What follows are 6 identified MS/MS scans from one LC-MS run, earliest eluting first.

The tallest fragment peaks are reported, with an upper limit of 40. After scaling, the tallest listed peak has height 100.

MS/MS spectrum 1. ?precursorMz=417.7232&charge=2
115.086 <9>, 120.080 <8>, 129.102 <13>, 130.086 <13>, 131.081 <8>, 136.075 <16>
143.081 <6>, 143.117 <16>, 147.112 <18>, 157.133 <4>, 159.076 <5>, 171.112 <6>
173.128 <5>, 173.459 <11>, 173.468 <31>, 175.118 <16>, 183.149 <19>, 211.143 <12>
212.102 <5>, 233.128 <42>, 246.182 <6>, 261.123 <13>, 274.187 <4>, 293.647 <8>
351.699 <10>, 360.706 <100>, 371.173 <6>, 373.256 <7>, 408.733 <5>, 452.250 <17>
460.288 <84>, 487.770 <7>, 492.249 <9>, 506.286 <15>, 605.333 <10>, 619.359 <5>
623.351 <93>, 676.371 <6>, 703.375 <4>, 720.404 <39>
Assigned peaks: [(147.112, "y1 +K"), (492.249, "y4 +AC(+58.01)L"), (605.333, "y5 +L"), (676.371, "y6 +A"), (159.076, "b2 +AS"), (129.102, "y1-H2O"), (130.086, "y1-NH3"), (212.102, "b3-H2O"), (131.081, "a2")]
Interpretation: ASALAC(+58.01)LK
P(correct): 0.90
Alternatives: none
Likely also present: LPYSVVR (2+), giving y1 175.118, b2 211.143, y2 274.187, y3 373.256, y4 460.288, y5 623.351, y6 720.404

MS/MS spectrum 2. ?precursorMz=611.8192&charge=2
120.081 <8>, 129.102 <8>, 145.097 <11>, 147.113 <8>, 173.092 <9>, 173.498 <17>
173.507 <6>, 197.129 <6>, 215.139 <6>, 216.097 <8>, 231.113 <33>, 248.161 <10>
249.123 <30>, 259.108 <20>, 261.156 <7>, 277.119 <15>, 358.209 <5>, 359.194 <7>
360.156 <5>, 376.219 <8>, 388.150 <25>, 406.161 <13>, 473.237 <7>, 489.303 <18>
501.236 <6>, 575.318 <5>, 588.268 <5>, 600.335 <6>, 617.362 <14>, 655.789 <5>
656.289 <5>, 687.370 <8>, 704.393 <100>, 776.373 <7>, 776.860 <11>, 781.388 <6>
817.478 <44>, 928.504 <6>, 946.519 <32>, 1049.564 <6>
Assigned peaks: [(147.113, "y1 +K"), (248.161, "y2 +T"), (376.219, "y3 +Q"), (489.303, "y4 +L"), (617.362, "y5 +Q"), (704.393, "y6 +S"), (817.478, "y7 +I"), (946.519, "y8 +E"), (277.119, "b2 +EF"), (406.161, "b3 +E"), (129.102, "y1-H2O"), (358.209, "y3-H2O"), (359.194, "y3-NH3"), (600.335, "y5-NH3"), (687.370, "y6-NH3"), (928.504, "y8-H2O"), (259.108, "b2-H2O"), (388.150, "b3-H2O"), (501.236, "b4-H2O"), (588.268, "b5-H2O"), (249.123, "a2"), (216.097, "SQ internal"), (120.081, "imm(F)")]
Interpretation: EFEISQLQTK
P(correct): 0.99
Alternatives: none

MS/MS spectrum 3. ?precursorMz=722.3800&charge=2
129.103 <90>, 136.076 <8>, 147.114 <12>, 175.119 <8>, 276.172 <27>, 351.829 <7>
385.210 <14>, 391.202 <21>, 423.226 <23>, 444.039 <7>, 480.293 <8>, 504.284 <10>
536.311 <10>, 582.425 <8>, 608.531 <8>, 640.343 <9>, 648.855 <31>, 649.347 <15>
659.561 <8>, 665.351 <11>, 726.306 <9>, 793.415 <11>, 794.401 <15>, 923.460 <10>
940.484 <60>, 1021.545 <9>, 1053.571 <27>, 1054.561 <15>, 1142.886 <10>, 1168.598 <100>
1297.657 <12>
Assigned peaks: [(147.114, "y1 +K"), (423.226, "y3 +FE"), (536.311, "y4 +I"), (665.351, "y5 +E"), (793.415, "y6 +Q"), (940.484, "y7 +F"), (1053.571, "y8 +I"), (648.855, "y10 2+ +KD"), (276.172, "b2 +FK"), (391.202, "b3 +D"), (504.284, "b4 +I"), (1021.545, "b8"), (1168.598, "b9 +F"), (1297.657, "b10 +E"), (129.103, "y1-H2O"), (923.460, "y7-NH3"), (640.343, "y10-NH3 2+")]
Interpretation: FKDIFQEIFEK
P(correct): 0.99
Alternatives: none

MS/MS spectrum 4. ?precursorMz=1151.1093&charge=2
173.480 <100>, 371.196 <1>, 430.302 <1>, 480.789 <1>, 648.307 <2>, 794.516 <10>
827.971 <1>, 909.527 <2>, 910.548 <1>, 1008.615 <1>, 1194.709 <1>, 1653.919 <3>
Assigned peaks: [(430.302, "y4"), (794.516, "y8"), (909.527, "y9 +D"), (1008.615, "y10 +V"), (1194.709, "y12 +SV"), (1653.919, "y16"), (371.196, "b4"), (648.307, "b6 +NY")]
Interpretation: DALANYPNFTSVVDPPAVVLAK
P(correct): 0.90
Alternatives: none

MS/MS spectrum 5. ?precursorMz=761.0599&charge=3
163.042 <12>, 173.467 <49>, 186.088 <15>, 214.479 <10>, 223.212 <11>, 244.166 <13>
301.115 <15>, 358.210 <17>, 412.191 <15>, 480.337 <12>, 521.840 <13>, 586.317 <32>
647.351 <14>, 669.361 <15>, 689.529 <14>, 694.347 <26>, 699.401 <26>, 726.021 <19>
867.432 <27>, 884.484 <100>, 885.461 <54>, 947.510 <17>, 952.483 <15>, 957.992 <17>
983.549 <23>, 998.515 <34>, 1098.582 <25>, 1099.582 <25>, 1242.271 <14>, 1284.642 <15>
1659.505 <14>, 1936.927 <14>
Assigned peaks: [(244.166, "y2 +PK"), (358.210, "y3 +N"), (586.317, "y5 +LD"), (699.401, "y6 +L"), (884.484, "y8 +GQ"), (983.549, "y9 +V"), (1098.582, "y10 +D"), (669.361, "b6"), (998.515, "b9 +SEI"), (867.432, "b8-H2O"), (186.088, "GQ internal"), (301.115, "GQD internal"), (1099.582, "y10 M+1")]
Interpretation: QALDQLSEIGQDVGQLLDNPK
P(correct): 0.90
Alternatives: none

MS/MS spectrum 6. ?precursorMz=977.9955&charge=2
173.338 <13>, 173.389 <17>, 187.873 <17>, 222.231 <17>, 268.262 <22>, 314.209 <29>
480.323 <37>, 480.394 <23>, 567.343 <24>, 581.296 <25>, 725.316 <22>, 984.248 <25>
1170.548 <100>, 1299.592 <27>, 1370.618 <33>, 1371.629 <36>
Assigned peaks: [(581.296, "y5"), (1170.548, "y10"), (1299.592, "y11 +E"), (1370.618, "y12 +A"), (314.209, "b3 +SLL"), (567.343, "b6-H2O"), (1371.629, "y12 M+1")]
Interpretation: SLLASLAEPDFVMTDFAK
P(correct): 0.90
Alternatives: none

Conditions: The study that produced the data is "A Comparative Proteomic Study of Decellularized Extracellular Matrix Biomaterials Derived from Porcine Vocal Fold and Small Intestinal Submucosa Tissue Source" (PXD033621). The sample was prepared from Sus scrofa. Digest: trypsin. Instrument = Orbitrap Fusion.